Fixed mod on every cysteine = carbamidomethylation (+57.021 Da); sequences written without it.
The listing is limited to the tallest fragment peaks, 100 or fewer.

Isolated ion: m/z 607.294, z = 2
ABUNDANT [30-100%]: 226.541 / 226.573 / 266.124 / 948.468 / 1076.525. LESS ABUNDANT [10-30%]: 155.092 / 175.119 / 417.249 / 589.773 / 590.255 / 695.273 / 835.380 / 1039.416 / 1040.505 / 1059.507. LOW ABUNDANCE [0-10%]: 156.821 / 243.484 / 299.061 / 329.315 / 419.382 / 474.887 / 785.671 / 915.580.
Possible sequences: {"HQLSSEDIER": "99%"}
Theoretical neutral mass: 1212.5735 Da; Share of listed intensity explained: 39%; Protein: Chaperone protein DnaK (dnaK, A0A172T159); Protein positions: 485-494; Observed mass: 1212.573 Da; Order not fixed by the main ion series: S4-D7, I8-E9
Fragment annotation: 175.119 = y1, 266.124 = b2, 417.249 = y3, 835.380 = y7, 948.468 = y8, 1059.507 = y9-NH3, 1076.525 = y9

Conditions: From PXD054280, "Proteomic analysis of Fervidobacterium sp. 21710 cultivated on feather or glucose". Recorded for this sample: organism: Fervidobacterium sp; strain: DSM 21710; genome: CP126500. Protein cleavage by trypsin. Instrument for these spectra: Orbitrap Exploris 480.